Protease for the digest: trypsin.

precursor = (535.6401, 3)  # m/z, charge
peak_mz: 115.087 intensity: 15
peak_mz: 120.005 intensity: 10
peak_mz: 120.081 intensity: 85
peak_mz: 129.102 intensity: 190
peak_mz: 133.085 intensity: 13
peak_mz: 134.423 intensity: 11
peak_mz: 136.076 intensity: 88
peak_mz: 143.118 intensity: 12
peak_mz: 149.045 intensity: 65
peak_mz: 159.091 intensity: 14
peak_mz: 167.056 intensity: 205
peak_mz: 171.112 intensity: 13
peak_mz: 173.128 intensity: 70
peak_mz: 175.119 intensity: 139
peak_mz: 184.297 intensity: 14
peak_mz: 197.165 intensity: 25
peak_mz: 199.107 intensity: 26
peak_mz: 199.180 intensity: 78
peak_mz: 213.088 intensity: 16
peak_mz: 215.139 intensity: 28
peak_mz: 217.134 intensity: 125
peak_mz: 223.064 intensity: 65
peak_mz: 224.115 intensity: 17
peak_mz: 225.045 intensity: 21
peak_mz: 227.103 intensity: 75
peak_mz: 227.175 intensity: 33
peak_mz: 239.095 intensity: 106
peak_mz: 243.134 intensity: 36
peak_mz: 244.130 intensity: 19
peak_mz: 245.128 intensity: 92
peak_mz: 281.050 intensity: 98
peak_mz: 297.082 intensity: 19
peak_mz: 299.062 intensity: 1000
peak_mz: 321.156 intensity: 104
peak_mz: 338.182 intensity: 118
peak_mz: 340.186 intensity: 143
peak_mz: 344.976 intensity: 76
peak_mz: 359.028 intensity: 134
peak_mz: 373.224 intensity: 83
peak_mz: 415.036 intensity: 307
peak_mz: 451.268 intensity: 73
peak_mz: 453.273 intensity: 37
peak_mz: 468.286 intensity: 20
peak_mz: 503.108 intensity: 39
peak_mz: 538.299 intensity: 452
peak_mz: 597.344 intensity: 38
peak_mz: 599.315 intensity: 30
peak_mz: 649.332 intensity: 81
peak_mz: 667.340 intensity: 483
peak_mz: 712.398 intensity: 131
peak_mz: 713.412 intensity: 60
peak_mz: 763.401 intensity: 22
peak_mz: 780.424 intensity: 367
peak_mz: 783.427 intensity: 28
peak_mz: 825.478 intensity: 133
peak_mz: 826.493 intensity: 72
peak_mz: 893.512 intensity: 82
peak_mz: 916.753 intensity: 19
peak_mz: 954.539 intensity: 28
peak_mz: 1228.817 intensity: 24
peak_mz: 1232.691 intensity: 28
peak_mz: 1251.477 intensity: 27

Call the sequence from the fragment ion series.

A precursor at m/z 535.6401 with charge 3+ means a neutral mass of 1603.898 Da.

Beginning at water plus a proton (19.018), read the y ions from the C-terminus:
y1 175.119: +156.101 = R
y2 338.182: +163.063 = Y
y3 451.268: +113.086 = L/I
y4 538.299: +87.031 = S
y5 667.340: +129.041 = E
y6 780.424: +113.084 = L/I
y7 893.512: +113.088 = L/I
y? 1232.691: +339.179 = a gap that this step does not resolve
From the last y ion to the whole peptide (MH+): 372.21 = a gap that this step does not resolve

b ladder (N-terminus first), start = proton (1.007):
b2 245.128: +244.121 = a gap that may be F + P, or L/I + M (this step gives no order)
b3 373.224: +128.096 = K
b5 599.315: +226.091 = a gap that may be E + P (this step gives no order)
b6 712.398: +113.083 = L/I
b7 825.478: +113.080 = L/I

Together the steps give [244.121 Da]K[226.091 Da]LLLESLYR, with each open stretch written as its mass. Read L as L or I.

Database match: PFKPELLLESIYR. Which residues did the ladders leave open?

Gap 244.121 -> PF (244.121)
Gap 226.091 -> PE (226.095)
Peptide mass: 1603.897 Da (calculated).

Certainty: very strong
What each peak is:
imm F: 120.081
imm Y: 136.076
y1: 175.119
PE-CO internal: 199.107
LL-CO internal: 199.180
EL-CO internal: 215.139
a2: 217.134
PE internal: 227.103
LL internal: 227.175
EL internal: 243.134
b2: 245.128
y2-NH3: 321.156
y2: 338.182
PEL internal: 340.186
b3: 373.224
y3: 451.268
PELL internal: 453.273
KPEL internal: 468.286
y4: 538.299
b5: 599.315
y5-H2O: 649.332
y5: 667.340
b6: 712.398
b6 isotope: 713.412
y6-NH3: 763.401
y6: 780.424
b7: 825.478
b7 isotope: 826.493
y7: 893.512
y10: 1232.691